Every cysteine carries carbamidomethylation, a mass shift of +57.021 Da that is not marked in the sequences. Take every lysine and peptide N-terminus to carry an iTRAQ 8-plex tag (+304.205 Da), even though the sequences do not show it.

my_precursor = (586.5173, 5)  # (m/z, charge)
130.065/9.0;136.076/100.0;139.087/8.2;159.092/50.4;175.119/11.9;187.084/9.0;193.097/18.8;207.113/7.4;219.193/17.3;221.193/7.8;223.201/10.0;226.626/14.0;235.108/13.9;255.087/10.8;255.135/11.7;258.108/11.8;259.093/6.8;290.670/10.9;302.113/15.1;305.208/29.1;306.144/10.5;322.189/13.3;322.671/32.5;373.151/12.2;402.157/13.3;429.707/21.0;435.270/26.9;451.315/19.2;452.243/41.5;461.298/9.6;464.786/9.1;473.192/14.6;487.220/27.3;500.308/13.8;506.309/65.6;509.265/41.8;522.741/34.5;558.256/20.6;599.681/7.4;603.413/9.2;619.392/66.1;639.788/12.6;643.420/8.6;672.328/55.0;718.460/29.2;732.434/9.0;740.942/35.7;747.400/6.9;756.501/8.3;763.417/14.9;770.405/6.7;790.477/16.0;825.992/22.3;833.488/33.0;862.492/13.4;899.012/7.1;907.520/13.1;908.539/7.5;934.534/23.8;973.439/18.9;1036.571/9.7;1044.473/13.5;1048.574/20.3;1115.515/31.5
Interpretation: M(+15.99)GYWDAAYAVKNTDVLALFR, firm
Modifications: oxidation on M1
Monoisotopic mass: 2927.5465 Da
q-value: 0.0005
Taxon: Phaeodactylum tricornutum
Measured neutral mass: 2927.550 Da
Stretches of unproven order: W4-D5
Labelled peaks: y1 at 175.12; y2 at 322.19; y3 at 435.27; y4 at 506.31; y5 at 619.39; y6 at 718.46; y7 at 833.49; y8 at 934.53; y9 at 1048.57; y10²⁺ at 740.94; y11²⁺ at 790.48; y12²⁺ at 825.99; y13²⁺ at 907.52; b1 at 452.24; b2 at 509.27; b3 at 672.33; b5 at 973.44; b6 at 1044.47; b7 at 1115.52; y10-NH3²⁺ at 732.43; y13-NH3²⁺ at 899.01; int AY-CO at 207.11; int AY at 235.11; int DAA at 258.11; int WD at 302.11; int AAY at 306.14; int WDA at 373.15; int AVK at 603.41; Y immonium at 136.08; W immonium at 159.09

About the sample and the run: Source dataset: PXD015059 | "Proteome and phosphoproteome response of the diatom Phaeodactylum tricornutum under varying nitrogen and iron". The biological material was derived from Phaeodactylum tricornutum. The diatom Phaeodactylum tricornutum was grown under varying iron levels over a diel cycle, or under short-term nitrogen changes with different nitrogen sources. The proteome and phosphoproteome were profiled with iTRAQ labelling to find phosphorylation changes tied to nutrient status. Conditions of this sample: material: cells. Protease: trypsin. Instrument for these spectra: LTQ Orbitrap Velos.